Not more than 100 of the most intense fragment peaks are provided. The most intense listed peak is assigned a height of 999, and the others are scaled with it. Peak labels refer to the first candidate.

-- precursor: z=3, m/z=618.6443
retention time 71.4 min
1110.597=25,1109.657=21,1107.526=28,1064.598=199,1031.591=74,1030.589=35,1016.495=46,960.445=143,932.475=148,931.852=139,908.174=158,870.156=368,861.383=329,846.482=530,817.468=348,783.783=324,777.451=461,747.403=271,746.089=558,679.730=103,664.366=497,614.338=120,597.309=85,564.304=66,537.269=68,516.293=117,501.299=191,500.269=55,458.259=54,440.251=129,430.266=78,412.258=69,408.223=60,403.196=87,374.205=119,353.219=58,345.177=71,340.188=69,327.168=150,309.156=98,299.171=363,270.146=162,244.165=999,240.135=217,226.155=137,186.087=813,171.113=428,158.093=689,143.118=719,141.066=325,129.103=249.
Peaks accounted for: y1-H2O at 129.103 | y6++ at 374.205 | y3 at 408.223 | y4 at 537.269 | y6 at 747.403 | b8 at 861.383 | b9 at 960.445 | b10 at 1107.526
Sequences that fit:
1) NRFDGDVGVFPLEFNK: probable, 90%
Modifications: none | Molecular formula: C85H124N22O25 | Monoisotopic mass: 1852.9108 Da | Intensity explained: 11% | Cleavages seen: 5 of 15 | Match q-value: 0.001 | Precursor neutral mass: 1852.911 Da | Order not shown by the fragments: N1-G8, P11-L12, F14-K16
Likely co-fragmented peptide: GLSSLLYGSIPK, charge 2, m/z 617.86; its peaks: b2 at 171.113 | y2 at 244.165 | b4 at 345.177 | b5 at 458.259 | y5 at 501.299 | y6 at 664.366 | y7 at 777.451 | y10 at 1064.598

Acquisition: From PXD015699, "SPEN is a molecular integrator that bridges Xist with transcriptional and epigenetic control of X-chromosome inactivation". Sample organism: Mus musculus. Sample details: material: nuclear extract; extract: GFP-trap immunoprecipitate. enzyme=trypsin. The spectra come from Q Exactive HF-X, and fragmentation was by HCD.